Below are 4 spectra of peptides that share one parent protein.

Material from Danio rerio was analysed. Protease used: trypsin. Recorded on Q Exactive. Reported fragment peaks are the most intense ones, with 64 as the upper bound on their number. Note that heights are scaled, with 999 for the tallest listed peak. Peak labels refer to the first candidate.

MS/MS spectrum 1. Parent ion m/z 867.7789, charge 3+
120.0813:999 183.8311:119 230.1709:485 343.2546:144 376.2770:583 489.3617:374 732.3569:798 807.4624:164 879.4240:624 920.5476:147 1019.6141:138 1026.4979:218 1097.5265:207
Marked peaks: 376.2770 is y1 +K[+229.1629], 489.3617 is y2 +L, 807.4624 is y5 +C[+57.0215]SA, 920.5476 is y6 +I, 1019.6141 is y7 +V, 732.3569 is b5, 879.4240 is b6 +F, 1026.4979 is b7 +F, 1097.5265 is b8 +A, 120.0813 is Imm-F, 230.1709 is tag ion
Candidate sequences:
  [+229.1629]-AMANDFFAIEENVIC[+57.0215]SALK[+229.1629] | confident

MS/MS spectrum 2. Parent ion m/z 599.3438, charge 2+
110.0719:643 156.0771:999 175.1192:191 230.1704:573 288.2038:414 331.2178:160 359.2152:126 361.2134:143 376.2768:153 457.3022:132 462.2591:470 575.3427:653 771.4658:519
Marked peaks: 156.0771 is y1 +H, 361.2134 is b1 +[+229.1629]-M, 462.2591 is b2 +T, 575.3427 is b3 +L, 771.4658 is b5 +PV, 110.0719 is Imm-H, 230.1704 is tag ion
Candidate sequences:
  [+229.1629]-MTLPVVATH | confident

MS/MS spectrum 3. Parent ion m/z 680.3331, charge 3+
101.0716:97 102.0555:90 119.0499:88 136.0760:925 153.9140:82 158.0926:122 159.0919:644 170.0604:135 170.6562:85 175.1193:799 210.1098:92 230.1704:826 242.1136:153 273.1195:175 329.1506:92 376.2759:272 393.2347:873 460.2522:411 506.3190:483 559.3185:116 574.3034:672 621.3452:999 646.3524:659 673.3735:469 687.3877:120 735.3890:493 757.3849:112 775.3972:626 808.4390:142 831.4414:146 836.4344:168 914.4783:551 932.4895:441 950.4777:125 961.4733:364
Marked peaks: 175.1193 is y1 +R, 460.2522 is y4 +GID, 559.3185 is y5 +V, 646.3524 is y6 +S, 775.3972 is y7 +E, 961.4733 is y8 +W, 393.2347 is b1 +[+229.1629]-Y, 506.3190 is b2 +L, 621.3452 is b3 +D, 735.3890 is b4 +N, 836.4344 is b5 +T, 950.4777 is b6 +N, 158.0926 is y1-NH3, 273.1195 is y2-NH3, 757.3849 is y7-H2O, 808.4390 is a5, 101.0716 is Imm-Q, 102.0555 is Imm-E, 136.0760 is Imm-Y, 159.0919 is Imm-W, 230.1704 is tag ion
Candidate sequences:
  [+229.1629]-YLDNTNQWESVGIDR | confident

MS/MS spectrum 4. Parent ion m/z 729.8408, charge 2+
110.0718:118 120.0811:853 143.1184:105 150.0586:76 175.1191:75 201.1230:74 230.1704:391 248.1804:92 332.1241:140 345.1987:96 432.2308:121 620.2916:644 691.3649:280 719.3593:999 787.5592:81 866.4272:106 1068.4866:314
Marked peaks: 150.0586 is y1 +M, 345.1987 is b1 +[+229.1629]-D, 432.2308 is b2 +S, 620.2916 is b4 +MG, 719.3593 is b5 +V, 866.4272 is b6 +F, 1068.4866 is b8 +SD, 691.3649 is a5, 120.0811 is Imm-F, 230.1704 is tag ion
Candidate sequences:
  [+229.1629]-DSMGVFSDAGLM | confident

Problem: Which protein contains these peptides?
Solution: Complement C3a, tandem duplicate 3 (c3a.3, F1QX13).